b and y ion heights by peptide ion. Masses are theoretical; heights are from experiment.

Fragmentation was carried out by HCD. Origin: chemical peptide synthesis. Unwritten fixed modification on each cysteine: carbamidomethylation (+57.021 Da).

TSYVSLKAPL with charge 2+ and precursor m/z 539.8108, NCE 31
[189.0870]=48 <b2>
[229.1547]=100 <y2>
[300.1918]=30 <y3>
[352.1503]=40 <b3>
[428.2867]=42 <y4>
[445.7709]=3 <y8++>
[451.2187]=5 <b4>
[541.3708]=13 <y5>
[628.4028]=75 <y6>
[651.3348]=3 <b6>
[727.4713]=27 <y7>
[850.4669]=23 <b8>
[890.5346]=11 <y8>
[977.5666]=2 <y9>

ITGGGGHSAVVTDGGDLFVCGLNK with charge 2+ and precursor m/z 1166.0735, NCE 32
[147.1128]=7 <y1>
[215.1390]=5 <b2>
[261.1557]=44 <y2>
[374.2398]=12 <y3>
[431.2613]=45 <y4>
[580.2838]=35 <b7>
[591.2919]=91 <y5>
[667.3158]=37 <b8>
[690.3604]=43 <y6>
[691.3207]=31 <b16++>
[738.3529]=57 <b9>
[747.8665]=11 <y14++>
[821.3970]=5 <b18++>
[837.4213]=100 <b10>
[936.4897]=53 <b11>
[950.5128]=24 <y8>
[950.9465]=4 <b20++>
[1030.4969]=4 <y21++>
[1037.5375]=9 <b12>
[1059.0077]=10 <y22++>
[1065.5398]=6 <y9>
[1109.5315]=8 <y23++>
[1152.5643]=23 <b13>
[1179.5826]=35 <y11>
[1209.5858]=6 <b14>
[1294.6096]=13 <y12>
[1381.6343]=17 <b16>
[1395.6573]=35 <y13>
[1494.7183]=43 <b17>
[1593.7941]=17 <y15>
[1641.7867]=10 <b18>
[1664.8312]=8 <y16>
[1740.8551]=14 <b19>
[1751.8633]=12 <y17>

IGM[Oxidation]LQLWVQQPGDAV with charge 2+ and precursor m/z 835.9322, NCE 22
[189.1234]=3 <y2>
[318.1482]=2 <b3>
[431.2323]=3 <b4>
[458.2245]=100 <y5>
[559.2908]=11 <b5>
[586.2831]=17 <y6>
[672.3749]=14 <b6>
[714.3417]=14 <y7>
[813.4101]=19 <y8>
[858.4542]=27 <b7>
[957.5226]=26 <b8>
[999.4894]=12 <y9>
[1085.5812]=16 <b9>
[1112.5735]=5 <y10>
[1213.6398]=49 <b10>

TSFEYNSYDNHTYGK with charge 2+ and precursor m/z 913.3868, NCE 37
[147.1128]=27 <y1>
[189.0870]=80 <b2>
[204.1343]=100 <y2>
[367.1976]=55 <y3>
[465.1980]=41 <b4>
[468.2453]=64 <y4>
[605.3042]=61 <y5>
[719.3471]=58 <y6>
[834.3741]=20 <y7>
[997.4374]=22 <y8>
[1084.4694]=52 <y9>
[1198.5123]=44 <y10>
[1361.5757]=23 <y11>

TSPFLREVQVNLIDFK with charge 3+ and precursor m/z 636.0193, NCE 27
[147.1128]=4 <y1>
[189.0870]=25 <b2>
[294.1812]=27 <y2>
[409.2082]=5 <y3>
[424.7475]=1 <y7++>
[522.2922]=7 <y4>
[529.7851]=1 <b9++>
[635.3763]=6 <y5>
[680.8828]=4 <y11++>
[737.4248]=14 <y12++>
[749.4192]=14 <y6>
[810.9590]=16 <y13++>
[848.4876]=10 <y7>
[859.4854]=100 <y14++>
[903.0015]=2 <y15++>
[930.5043]=1 <b8>
[976.5462]=4 <y8>
[1058.5629]=2 <b9>

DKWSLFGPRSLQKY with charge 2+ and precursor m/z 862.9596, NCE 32
[182.0812]=5 <y1>
[244.1292]=54 <b2>
[310.1761]=48 <y2>
[430.2085]=53 <b3>
[438.2347]=4 <y3>
[517.2405]=22 <b4>
[544.2878]=4 <b9++>
[630.3246]=26 <b5>
[638.3508]=4 <y5>
[644.3458]=4 <b11++>
[648.3589]=4 <y11++>
[708.3751]=10 <b12++>
[741.3986]=31 <y12++>
[772.4226]=31 <b13++>
[777.3930]=14 <b6>
[805.4461]=25 <y13++>
[834.4145]=6 <b7>
[891.5047]=32 <y7>
[948.5261]=100 <y8>
[1087.5684]=2 <b9>
[1095.5946]=95 <y9>
[1174.6003]=4 <b10>
[1208.6786]=35 <y10>
[1287.6844]=10 <b11>
[1295.7107]=67 <y11>
[1415.7430]=12 <b12>
[1481.7899]=14 <y12>

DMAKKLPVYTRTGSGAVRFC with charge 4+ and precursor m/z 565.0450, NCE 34
[179.0485]=38 <y1>
[247.0747]=18 <b2>
[318.1118]=5 <b3>
[326.1169]=4 <y2>
[326.6654]=1 <y5++>
[344.1965]=5 <b6++>
[392.7229]=6 <b7++>
[442.2571]=3 <b8++>
[446.2068]=3 <b4>
[482.2180]=4 <y3>
[524.2646]=23 <y14+++>
[555.7773]=4 <y10++>
[559.6312]=1 <b16+++>
[561.9594]=1 <y15+++>
[574.3018]=7 <b5>
[581.2864]=6 <y4>
[604.6577]=2 <y16+++>
[606.3011]=24 <y11++>
[647.3560]=4 <y17+++>
[652.3235]=2 <y5>
[671.0350]=10 <y18+++>
[687.3858]=11 <b6>
[687.8328]=100 <y12++>
[709.3450]=2 <y6>
[737.3670]=31 <y13++>
[785.8934]=58 <y14++>
[842.4354]=10 <y15++>
[853.3985]=1 <y8>
[906.4829]=7 <y16++>
[954.4462]=1 <y9>

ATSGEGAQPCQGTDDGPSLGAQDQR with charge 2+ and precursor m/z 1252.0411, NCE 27
[175.1190]=15 <y1>
[303.1775]=50 <y2>
[418.2045]=21 <y3>
[446.1881]=14 <b5>
[503.2096]=7 <b6>
[546.2631]=28 <y4>
[574.2467]=29 <b7>
[617.3002]=16 <y5>
[674.3217]=100 <y6>
[702.3053]=95 <b8>
[787.4057]=18 <y7>
[799.3581]=3 <b9>
[852.8657]=1 <y16++>
[874.4377]=5 <y8>
[901.3922]=56 <y17++>
[959.3887]=7 <b10>
[965.4214]=16 <y18++>
[971.4905]=24 <y9>
[1000.9399]=3 <y19++>
[1028.5120]=62 <y10>
[1087.4473]=13 <b11>
[1093.9720]=3 <y21++>
[1122.4828]=11 <y22++>
[1143.5389]=22 <y11>
[1165.9988]=10 <y23++>
[1216.5226]=2 <y24++>
[1245.5165]=4 <b13>
[1258.5658]=16 <y12>
[1359.6135]=8 <y13>
[1416.6350]=26 <y14>
[1475.5703]=9 <b15>
[1532.5918]=4 <b16>
[1544.6936]=7 <y15>
[1704.7242]=3 <y16>
[1716.6766]=2 <b18>
[1801.7770]=93 <y17>
[1829.7606]=4 <b19>
[1929.8356]=4 <y18>

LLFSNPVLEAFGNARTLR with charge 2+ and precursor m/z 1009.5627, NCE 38
[175.1190]=75 <y1>
[227.1754]=100 <b2>
[288.2030]=14 <y2>
[374.2438]=14 <b3>
[389.2507]=17 <y3>
[503.2831]=34 <y9++>
[616.3889]=11 <y5>
[722.4070]=88 <y13++>
[779.4285]=15 <y14++>
[787.4533]=14 <y7>
[822.9445]=22 <y15++>
[896.4786]=39 <y16++>
[934.5217]=10 <y8>
[953.0207]=11 <y17++>
[1005.5588]=34 <y9>
[1134.6014]=17 <y10>
[1247.6855]=22 <y11>
[1443.8066]=43 <y13>

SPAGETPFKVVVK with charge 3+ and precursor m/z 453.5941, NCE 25
[147.1128]=15 <y1>
[185.0921]=30 <b2>
[246.1812]=6 <y2>
[256.1292]=9 <b3>
[345.2496]=2 <y3>
[408.7707]=11 <y7++>
[444.3181]=4 <y4>
[459.2946]=17 <y8++>
[507.7664]=4 <b10++>
[523.8159]=2 <y9++>
[552.3266]=40 <y10++>
[557.3006]=2 <b11++>
[587.8452]=100 <y11++>
[636.3715]=13 <y12++>
[816.5342]=9 <y7>

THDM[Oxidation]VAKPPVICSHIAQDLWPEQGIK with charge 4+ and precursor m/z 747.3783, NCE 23
[239.1139]=20 <b2>
[336.1898]=20 <y6++>
[448.7184]=10 <b8++>
[530.5903]=10 <b14+++>
[591.9640]=10 <b16+++>
[634.6502]=10 <b17+++>
[671.3723]=100 <y6>
[672.9925]=70 <b18+++>
[710.6872]=30 <b19+++>
[730.0455]=60 <y19+++>
[772.7136]=20 <b20+++>
[795.3818]=20 <b14++>
[799.3767]=20 <b7>
[857.4516]=40 <y7>
[916.7998]=20 <y24+++>
[1008.9851]=10 <b18++>
[1046.0382]=10 <y18++>
[1065.5272]=30 <b19++>
[1094.5646]=20 <y19++>
[1284.6583]=10 <y11>

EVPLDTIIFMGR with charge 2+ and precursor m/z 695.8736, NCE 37
[175.1190]=11 <y1>
[229.1183]=8 <b2>
[232.1404]=6 <y2>
[326.1711]=45 <b3>
[363.1809]=13 <y3>
[510.2493]=32 <y4>
[581.8181]=4 <y10++>
[623.3334]=60 <y5>
[736.4174]=29 <y6>
[837.4651]=51 <y7>
[952.4921]=100 <y8>
[1065.5762]=44 <y9>
[1162.6289]=48 <y10>

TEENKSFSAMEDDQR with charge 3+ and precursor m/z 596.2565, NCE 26
[175.1190]=6 <y1>
[231.0975]=48 <b2>
[303.1775]=56 <y2>
[331.6407]=3 <y5++>
[360.1401]=5 <b3>
[397.1609]=19 <y6++>
[418.2045]=17 <y3>
[432.6794]=2 <y7++>
[462.2089]=5 <b8++>
[474.1831]=3 <b4>
[497.7274]=6 <b9++>
[533.2314]=47 <y4>
[563.2477]=2 <b10++>
[602.2780]=2 <b5>
[657.2932]=8 <y11++>
[662.2740]=100 <y5>
[689.3101]=7 <b6>
[714.3146]=12 <y12++>
[778.8359]=55 <y13++>
[793.3145]=60 <y6>
[836.3785]=7 <b7>
[843.3572]=16 <y14++>
[864.3516]=22 <y7>
[923.4105]=9 <b8>
[951.3836]=21 <y8>
[994.4476]=33 <b9>
[1098.4520]=6 <y9>
[1125.4882]=5 <b10>
[1185.4841]=10 <y10>